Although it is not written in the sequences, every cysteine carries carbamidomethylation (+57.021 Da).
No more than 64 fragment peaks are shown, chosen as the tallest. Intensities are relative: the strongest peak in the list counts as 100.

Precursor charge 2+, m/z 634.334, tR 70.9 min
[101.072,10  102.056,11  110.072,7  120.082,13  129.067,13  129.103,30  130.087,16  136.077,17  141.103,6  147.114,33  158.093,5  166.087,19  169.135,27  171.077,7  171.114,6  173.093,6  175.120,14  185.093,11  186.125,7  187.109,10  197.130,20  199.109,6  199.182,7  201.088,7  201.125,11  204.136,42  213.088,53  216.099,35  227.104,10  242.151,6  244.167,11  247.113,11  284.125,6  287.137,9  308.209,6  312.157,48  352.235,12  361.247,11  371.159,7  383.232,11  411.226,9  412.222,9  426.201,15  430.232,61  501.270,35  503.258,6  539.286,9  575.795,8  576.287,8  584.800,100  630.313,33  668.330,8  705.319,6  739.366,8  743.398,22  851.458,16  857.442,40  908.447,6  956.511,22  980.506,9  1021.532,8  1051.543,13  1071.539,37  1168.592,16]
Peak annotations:
| m/z | ion |
|---|---|
| 147.114 | y1 |
| 204.136 | y2 |
| 430.232 | y4 |
| 501.270 | y5 |
| 630.313 | y6 |
| 743.398 | y7 |
| 857.442 | y8 |
| 956.511 | y9 |
| 1071.539 | y10 |
| 1168.592 | y11 |
| 584.800 | y11^2+ |
| 197.130 | b2 |
| 312.157 | b3 |
| 411.226 | b4 |
| 129.103 | y1-H2O |
| 130.087 | y1-NH3 |
| 186.125 | y2-H2O |
| 187.109 | y2-NH3 |
| 412.222 | y4-H2O |
| 575.795 | y11-H2O^2+ |
| 576.287 | y11-NH3^2+ |
| 169.135 | a2 |
| 383.232 | a4 |
| 173.093 | int EA-CO |
| 185.093 | int PD-CO |
| 199.109 | int PE-CO |
| 201.088 | int EA |
| 213.088 | int PD |
| 227.104 | int PE |
| 284.125 | int PEG |
| 426.201 | int PDVN |
| 539.286 | int PDVNL |
| 668.330 | int PDVNLE |
| 102.056 | immonium E |
Putative peptide: VPDVNLEAPEGK
Chance of being right: 0.99
Other contenders: -
Theoretical neutral mass: 1266.6456 Da | Matched intensity: 71% | Backbone bonds with an ion: 10 of 11 | From protein: Neuroblast differentiation-associated protein AHNAK (AHNAK, Q09666) | Residues: 1550-1561 | Residues the ladder does not order: P9-E10

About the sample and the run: In terms of species, the sample is from Homo sapiens. Conditions of this sample: material: saliva; clinical group: healthy; fraction: 1. The experiment used HCD for fragmentation.